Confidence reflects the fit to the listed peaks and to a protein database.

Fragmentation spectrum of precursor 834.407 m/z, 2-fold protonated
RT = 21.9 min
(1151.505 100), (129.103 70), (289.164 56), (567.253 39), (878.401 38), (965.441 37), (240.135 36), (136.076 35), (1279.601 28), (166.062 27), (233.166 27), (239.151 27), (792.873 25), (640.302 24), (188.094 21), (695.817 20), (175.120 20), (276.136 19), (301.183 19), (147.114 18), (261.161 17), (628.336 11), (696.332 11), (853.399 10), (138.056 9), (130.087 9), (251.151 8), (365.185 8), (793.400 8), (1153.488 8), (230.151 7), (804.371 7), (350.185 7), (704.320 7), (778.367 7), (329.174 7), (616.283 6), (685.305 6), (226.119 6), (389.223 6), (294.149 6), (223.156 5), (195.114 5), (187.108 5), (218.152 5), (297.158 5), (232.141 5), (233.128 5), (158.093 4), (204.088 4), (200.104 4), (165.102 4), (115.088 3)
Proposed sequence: IFQKGESPVDYDGGR
Conf.: 0.99
PTMs: none
Source protein: Protein disulfide-isomerase A6 (PDIA6, Q15084)
Organism: Homo sapiens
Stretches of unproven order: I1-F2, G5-E6, P8-D10, Y11-D12
What each peak is: 175.120 is y1 | 232.141 is y2 | 289.164 is y3 | 567.253 is y5 | 878.401 is y8 | 965.441 is y9 | 1151.505 is y11 | 1279.601 is y12 | 640.302 is y12^2+ | 704.320 is y13^2+ | 261.161 is b2 | 389.223 is b3 | 158.093 is y1-17 | 695.817 is y13-17^2+ | 233.166 is a2 | 276.136 is int(FQ) | 136.076 is immonium Y

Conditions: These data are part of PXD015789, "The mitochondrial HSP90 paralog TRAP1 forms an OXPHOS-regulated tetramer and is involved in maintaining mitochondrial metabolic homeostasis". The sample comes from Homo sapiens. Conditions of this sample: strain: HEK293T; material: mitochondrial lysate pull-down; treatment: bait: TRAP1 ΔStrap (hyperactive ATPase). The sample was digested using trypsin. The instrument was Q Exactive, and the fragmentation method was HCD.